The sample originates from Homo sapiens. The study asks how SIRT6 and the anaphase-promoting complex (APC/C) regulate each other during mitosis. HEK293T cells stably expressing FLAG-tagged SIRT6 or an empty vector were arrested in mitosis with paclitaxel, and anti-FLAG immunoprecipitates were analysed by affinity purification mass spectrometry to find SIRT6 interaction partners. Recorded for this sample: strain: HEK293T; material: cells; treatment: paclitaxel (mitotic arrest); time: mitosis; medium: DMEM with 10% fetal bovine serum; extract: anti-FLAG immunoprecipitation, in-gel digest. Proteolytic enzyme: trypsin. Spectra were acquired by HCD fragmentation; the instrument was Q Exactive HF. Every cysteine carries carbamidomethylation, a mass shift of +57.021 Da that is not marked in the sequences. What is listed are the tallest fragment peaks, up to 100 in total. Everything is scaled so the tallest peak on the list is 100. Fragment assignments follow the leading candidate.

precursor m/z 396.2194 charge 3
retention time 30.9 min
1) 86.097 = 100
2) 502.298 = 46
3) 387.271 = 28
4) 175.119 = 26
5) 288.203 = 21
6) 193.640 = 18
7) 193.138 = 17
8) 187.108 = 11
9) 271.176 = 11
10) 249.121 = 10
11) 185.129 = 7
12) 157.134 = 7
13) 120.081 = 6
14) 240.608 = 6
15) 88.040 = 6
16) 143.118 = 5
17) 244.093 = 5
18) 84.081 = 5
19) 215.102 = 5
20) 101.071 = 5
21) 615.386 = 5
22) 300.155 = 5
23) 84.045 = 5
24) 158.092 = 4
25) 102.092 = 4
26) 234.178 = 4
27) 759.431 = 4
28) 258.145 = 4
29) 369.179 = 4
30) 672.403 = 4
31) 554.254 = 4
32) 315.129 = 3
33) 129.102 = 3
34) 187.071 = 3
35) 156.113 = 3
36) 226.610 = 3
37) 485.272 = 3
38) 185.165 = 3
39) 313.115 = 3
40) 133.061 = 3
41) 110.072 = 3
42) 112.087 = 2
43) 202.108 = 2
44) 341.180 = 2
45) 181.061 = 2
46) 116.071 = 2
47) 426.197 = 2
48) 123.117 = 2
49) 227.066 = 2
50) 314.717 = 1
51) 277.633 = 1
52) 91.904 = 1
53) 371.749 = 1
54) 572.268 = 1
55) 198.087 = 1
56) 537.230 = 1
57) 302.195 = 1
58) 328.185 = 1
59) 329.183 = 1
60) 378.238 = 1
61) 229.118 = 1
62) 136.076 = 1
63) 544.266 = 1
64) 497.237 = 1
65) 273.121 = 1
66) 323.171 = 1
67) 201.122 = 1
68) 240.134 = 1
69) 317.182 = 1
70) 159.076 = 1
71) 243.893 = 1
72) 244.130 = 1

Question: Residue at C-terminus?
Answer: Arginine, R.

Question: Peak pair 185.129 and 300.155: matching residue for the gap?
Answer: Peak-to-peak difference 115.026; matches aspartate (D), residue mass 115.027.

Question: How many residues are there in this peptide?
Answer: A total of 11 residues.

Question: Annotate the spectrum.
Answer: 175.119 y1, 288.203 y2, 387.271 y3, 502.298 y4, 615.386 y5, 672.403 y6, 759.431 y7, 185.129 b2, 300.155 b3, 572.268 b6, 158.092 y1-NH3, 271.176 y2-NH3, 485.272 y4-NH3, 497.237 b5-H2O, 554.254 b6-H2O, 157.134 a2, 159.076 AD-CO internal, 187.071 AD internal, 187.108 DV-CO internal, 201.122 LD-CO internal, 215.102 DV internal, 229.118 LD internal, 240.134 SGL-H2O internal, 244.093 DQ internal, 258.145 SGL internal, 273.121 QSG internal, 315.129 ADQ internal, 328.185 LDV internal, 84.045 Q-NH3 immonium, 86.097 L/I immonium, 88.040 D immonium, 101.071 Q immonium, 112.087 R-NH3 immonium

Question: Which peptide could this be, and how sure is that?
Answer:
#1 LADQSGLDVIR, very strong, 99%

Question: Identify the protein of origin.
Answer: Large ribosomal subunit protein mL43 (MRPL43, Q8N983), residues 104 to 114.

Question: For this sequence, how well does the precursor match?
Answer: The m/z calculates to 396.2191, so the error is +0.9 ppm.

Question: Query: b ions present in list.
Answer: b2, b3 and b6.

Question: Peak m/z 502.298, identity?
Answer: The m/z 502.298 peak is y4, meaning the last 4 residues (DVIR), charge 1+.